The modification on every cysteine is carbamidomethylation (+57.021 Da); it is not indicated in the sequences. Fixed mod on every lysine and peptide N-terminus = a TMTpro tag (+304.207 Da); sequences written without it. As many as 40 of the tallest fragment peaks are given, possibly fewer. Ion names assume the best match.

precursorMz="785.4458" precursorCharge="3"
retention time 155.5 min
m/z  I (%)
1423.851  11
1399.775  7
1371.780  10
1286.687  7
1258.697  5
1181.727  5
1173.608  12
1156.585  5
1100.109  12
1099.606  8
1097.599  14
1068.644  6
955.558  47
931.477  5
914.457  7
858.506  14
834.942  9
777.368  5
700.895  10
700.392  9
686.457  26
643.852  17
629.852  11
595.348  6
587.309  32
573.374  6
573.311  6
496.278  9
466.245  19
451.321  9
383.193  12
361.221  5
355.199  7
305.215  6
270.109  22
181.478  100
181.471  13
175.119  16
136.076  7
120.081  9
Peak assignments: 175.12: y(1) +R, 361.22: y(3) +VS, 573.37: y(5) +LV, 686.46: y(6) +L, 858.51: y(8) +GD, 955.56: y(9) +P, 1068.64: y(10) +L, 1181.73: y(11) +L, 1423.85: y(13) +LE, 931.48: b(5), 466.25: b(5)²⁺, 1173.61: b(7) +LE, 587.31: b(7)²⁺, 1286.69: b(8) +L, 643.85: b(8)²⁺, 1399.78: b(9) +L, 700.39: b(9)²⁺, 834.94: b(12)²⁺ +PGD, 914.46: b(5)-NH3, 1156.59: b(7)-NH3, 1258.70: a(8), 1371.78: a(9), 270.11: internal PGD, 383.19: internal LPGD, 496.28: internal PGDLL, 595.35: internal PGDLLV, 305.22: tag ion, 700.90: b(9)²⁺ isotope
Leading candidate: ERPEDLELLPGDLLVVSR
Est. probability: 98%
Modifications: only the fixed ones
Mass error: -0.9 ppm
Share of listed intensity explained: 63%
Bonds covered: 9 of 17
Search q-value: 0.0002
Observed mass: 2353.316 Da
Order not fixed by the main ion series: E1-D5, L6-E7, G11-D12, L14-V15, V16-S17

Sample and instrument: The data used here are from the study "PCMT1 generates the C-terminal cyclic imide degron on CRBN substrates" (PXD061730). Species in the dataset: Homo sapiens and Mus musculus. Sample details: run type: fraction series; material: hippocampus; tmt channels: wild type and Crbn knockout mice (4 each); fraction: 4. The protease here was trypsin. Tandem mass spectra were obtained on Orbitrap Eclipse by means of HCD fragmentation.